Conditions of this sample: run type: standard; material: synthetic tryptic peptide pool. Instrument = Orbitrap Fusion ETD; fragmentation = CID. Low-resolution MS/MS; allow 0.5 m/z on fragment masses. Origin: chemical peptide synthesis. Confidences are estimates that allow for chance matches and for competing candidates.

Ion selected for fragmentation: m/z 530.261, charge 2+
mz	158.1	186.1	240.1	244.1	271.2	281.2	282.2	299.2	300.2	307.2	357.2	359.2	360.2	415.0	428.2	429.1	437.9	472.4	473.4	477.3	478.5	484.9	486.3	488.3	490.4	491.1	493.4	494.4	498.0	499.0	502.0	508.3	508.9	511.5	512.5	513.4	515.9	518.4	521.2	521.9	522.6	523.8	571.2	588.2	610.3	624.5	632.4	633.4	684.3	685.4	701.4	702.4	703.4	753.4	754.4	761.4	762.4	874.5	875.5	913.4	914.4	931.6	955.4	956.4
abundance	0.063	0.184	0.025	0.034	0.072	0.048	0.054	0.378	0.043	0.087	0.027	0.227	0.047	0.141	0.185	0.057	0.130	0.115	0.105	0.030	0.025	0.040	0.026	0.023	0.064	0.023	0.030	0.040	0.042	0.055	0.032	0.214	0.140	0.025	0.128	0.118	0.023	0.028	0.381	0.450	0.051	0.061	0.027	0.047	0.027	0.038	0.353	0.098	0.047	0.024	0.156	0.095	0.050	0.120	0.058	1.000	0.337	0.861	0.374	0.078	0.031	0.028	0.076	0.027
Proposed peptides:
* NALEC(+57.02)LPDK: near certain, 99%
Chemical formula: C44H74N12O16S; Precursor neutral mass: 1058.507 Da; Stretches of unproven order: N1-A2, P7-D8
Peak labels: y(6) 761.4; y(7) 874.5; parent-H2O++ 521.2; b(3) 299.2; y(7) iso1 875.5; y(5) 632.4; y(6) iso1 762.4; y(3) 359.2; b(4) 428.2; b(2) 186.1; b(6) 701.4; y(7)++ 437.9; y(4) 472.4; y(5) iso1 633.4; b(8) 913.4; a(3) 271.2; a(2) 158.1; b(4) iso1 429.1; b(3)-NH3 282.2; b(3)-H2O 281.2; b(5) 588.2; y(3) iso1 360.2; b(6)-NH3 684.3; b(8) iso1 914.4; b(5)-NH3 571.2; b(6)-NH3 iso1 685.4